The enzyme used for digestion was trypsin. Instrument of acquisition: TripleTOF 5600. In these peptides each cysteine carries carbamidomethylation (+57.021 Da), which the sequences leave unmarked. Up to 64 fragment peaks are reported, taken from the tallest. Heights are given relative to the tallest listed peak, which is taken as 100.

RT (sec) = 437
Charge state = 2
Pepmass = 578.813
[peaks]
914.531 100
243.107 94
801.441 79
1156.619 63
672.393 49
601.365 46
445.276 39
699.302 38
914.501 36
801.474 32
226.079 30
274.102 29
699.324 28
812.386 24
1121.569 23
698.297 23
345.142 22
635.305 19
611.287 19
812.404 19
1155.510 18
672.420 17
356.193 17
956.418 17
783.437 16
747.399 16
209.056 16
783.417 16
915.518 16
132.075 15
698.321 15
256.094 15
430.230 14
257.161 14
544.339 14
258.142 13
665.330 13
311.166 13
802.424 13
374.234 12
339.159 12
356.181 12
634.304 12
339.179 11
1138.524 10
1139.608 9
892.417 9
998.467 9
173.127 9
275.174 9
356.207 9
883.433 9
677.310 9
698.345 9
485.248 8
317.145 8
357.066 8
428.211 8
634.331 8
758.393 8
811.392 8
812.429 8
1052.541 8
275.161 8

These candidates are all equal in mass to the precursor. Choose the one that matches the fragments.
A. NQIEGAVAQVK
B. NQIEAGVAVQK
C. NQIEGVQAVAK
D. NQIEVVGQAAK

B, peptide NQIEAGVAVQK.

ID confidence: fairly confident
Labelled peaks:
914.531: y9
243.107: b2
801.441: y8
1156.619: precursor
672.393: y7
601.365: y6
445.276: y4
226.079: b2-NH3
356.193: b3
783.437: y8-H2O
257.161: y2-H2O
544.339: y5
258.142: y2-NH3
374.234: y3
275.174: y2